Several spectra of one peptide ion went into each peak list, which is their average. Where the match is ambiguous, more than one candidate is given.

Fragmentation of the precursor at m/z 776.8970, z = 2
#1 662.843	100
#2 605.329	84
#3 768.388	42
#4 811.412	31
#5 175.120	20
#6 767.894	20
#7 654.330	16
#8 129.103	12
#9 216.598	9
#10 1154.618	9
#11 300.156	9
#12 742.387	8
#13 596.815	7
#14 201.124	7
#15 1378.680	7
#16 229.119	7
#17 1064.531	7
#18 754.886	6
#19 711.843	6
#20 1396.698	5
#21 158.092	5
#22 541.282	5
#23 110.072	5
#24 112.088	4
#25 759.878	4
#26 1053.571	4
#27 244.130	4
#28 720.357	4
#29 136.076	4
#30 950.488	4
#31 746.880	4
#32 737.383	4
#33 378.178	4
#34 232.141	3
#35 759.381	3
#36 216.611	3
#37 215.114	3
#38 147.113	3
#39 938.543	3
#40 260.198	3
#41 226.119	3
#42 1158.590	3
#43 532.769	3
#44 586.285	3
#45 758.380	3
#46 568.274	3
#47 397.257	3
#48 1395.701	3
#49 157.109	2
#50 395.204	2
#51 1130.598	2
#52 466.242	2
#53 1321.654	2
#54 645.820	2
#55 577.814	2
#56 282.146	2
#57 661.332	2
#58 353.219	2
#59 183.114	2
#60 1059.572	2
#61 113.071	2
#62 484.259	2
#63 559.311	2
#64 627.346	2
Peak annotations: 175.120 (y1) | 232.141 (y2) | 395.204 (y3) | 466.242 (y4) | 811.412 (y7) | 484.259 (y8++) | 541.282 (y9++) | 605.329 (y10++) | 662.843 (y11++) | 720.357 (y12++) | 229.119 (b2) | 586.285 (b5) | 742.387 (b6) | 1158.590 (b10) | 1321.654 (b11) | 661.332 (b11++) | 1378.680 (b12) | 157.109 (y1-H2O) | 158.092 (y1-NH3) | 215.114 (y2-NH3) | 378.178 (y3-NH3) | 950.488 (y8-NH3) | 1064.531 (y9-NH3) | 532.769 (y9-NH3++) | 596.815 (y10-NH3++) | 654.330 (y11-NH3++) | 711.843 (y12-NH3++) | 568.274 (b5-H2O) | 201.124 (a2) | 1130.598 (a10) | 767.894 (p-H2O++) | 768.388 (p-NH3++) | 244.130 (int(DK)) | 112.088 (imm(R-NH3)) | 136.076 (imm(Y))
First choice: LDDKNRPTFAYGR, 99%
Molecular formula: C68H105N21O21 | Share of listed intensity explained: 79% | Protein match: Hydrogenase-2 small chain (hybO, P69741) | Protein positions: 214-226 | Taxon: Escherichia coli | Order not shown by the fragments: P7-F9

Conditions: Species: Escherichia coli. Fragmentation mode: HCD.